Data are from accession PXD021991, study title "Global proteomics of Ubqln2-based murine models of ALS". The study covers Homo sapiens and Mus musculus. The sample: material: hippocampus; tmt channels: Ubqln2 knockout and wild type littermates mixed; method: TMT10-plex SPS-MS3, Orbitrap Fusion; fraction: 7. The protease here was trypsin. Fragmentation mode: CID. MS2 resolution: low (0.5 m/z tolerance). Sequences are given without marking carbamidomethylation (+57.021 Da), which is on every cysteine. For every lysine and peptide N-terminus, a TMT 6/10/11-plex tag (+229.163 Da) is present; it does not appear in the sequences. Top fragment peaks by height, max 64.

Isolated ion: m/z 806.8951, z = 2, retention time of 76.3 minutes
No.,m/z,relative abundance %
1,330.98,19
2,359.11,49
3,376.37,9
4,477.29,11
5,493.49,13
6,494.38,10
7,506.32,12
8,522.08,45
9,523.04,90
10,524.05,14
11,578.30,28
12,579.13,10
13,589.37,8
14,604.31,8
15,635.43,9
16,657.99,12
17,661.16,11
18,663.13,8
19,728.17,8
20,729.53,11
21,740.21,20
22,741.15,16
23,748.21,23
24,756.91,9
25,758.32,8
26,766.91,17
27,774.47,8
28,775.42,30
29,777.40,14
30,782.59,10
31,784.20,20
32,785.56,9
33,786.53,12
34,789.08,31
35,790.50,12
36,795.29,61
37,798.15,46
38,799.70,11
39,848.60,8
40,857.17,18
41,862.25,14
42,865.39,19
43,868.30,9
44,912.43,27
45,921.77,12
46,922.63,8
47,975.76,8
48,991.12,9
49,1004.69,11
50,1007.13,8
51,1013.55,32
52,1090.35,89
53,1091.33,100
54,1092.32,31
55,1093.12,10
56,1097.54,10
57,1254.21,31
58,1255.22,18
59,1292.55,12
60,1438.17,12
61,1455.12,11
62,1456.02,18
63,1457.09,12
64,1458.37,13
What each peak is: 330.98 (a_1), 359.11 (b_1), 522.08 (b_2), 523.04 (y_4), 524.05 (y_4 13C), 748.21 (b_4), 798.15 (precursor-H2O(2+)), 862.25 (b_5), 865.39 (y_7), 1090.35 (b_7), 1091.33 (y_9), 1092.32 (y_9 13C)
Putative peptide: EYPENLDNSFR
Estimated confidence: confident, 98%
Formula: C68[13C]4H106N17[15N]O24
Monoisotopic mass: 1611.7732 Da
Error: +1.5 ppm
Share of listed intensity explained: 42%
Cleavages seen: 5 of 10
Precursor neutral mass: 1611.776 Da